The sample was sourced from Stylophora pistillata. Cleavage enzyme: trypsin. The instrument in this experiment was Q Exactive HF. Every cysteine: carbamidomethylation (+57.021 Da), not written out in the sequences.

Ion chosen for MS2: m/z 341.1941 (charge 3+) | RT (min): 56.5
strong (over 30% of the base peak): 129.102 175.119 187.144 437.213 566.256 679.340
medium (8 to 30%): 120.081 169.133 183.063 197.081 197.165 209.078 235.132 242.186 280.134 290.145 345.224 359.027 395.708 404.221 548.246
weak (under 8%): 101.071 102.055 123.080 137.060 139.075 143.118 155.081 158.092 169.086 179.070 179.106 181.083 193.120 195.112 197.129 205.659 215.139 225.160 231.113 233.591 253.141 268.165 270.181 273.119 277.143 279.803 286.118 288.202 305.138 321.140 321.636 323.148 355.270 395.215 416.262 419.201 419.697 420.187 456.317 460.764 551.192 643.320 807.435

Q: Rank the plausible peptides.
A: TLKIEFDR - firm, 99%

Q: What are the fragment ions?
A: y1 = 175.119; y2 = 290.145; y3 = 437.213; y4 = 566.256; y5 = 679.340; y6 = 807.435; y6^2+ = 404.221; y7^2+ = 460.764; b2 = 215.139; b4 = 456.317; y1-NH3 = 158.092; y2-NH3 = 273.119; y3-H2O = 419.201; y3-NH3 = 420.187; y4-H2O = 548.246; y6-H2O^2+ = 395.215; y6-NH3^2+ = 395.708; b2-H2O = 197.129; a2 = 187.144; internal LK = 242.186; internal LKI = 355.270; imm(E) = 102.055; imm(F) = 120.081

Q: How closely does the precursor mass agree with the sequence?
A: Error +0.1 ppm vs. calculated m/z 341.1941.